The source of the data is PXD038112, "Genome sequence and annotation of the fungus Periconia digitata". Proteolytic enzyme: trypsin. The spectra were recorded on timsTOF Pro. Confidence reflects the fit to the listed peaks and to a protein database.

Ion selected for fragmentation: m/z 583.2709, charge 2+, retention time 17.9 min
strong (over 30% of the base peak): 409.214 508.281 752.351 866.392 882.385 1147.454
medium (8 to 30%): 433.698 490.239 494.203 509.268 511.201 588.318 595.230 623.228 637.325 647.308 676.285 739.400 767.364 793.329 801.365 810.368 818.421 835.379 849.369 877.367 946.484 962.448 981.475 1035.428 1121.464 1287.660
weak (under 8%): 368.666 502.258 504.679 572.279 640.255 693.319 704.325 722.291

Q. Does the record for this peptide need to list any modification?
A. None.

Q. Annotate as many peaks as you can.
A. 752.351 (y6), 866.392 (y7), 508.281 (y4), 409.214 (y3), 637.325 (y5), 849.369 (y7-17), 962.448 (y8-17), 490.239 (y8^2), 433.698 (y7^2), 640.255 (b6-18)

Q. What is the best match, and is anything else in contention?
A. EGLNDEVAYR
Confidence: 99%

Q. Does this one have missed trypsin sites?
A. None were missed.

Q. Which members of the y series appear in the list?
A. y3, y4, y5, y6, y7 and y8.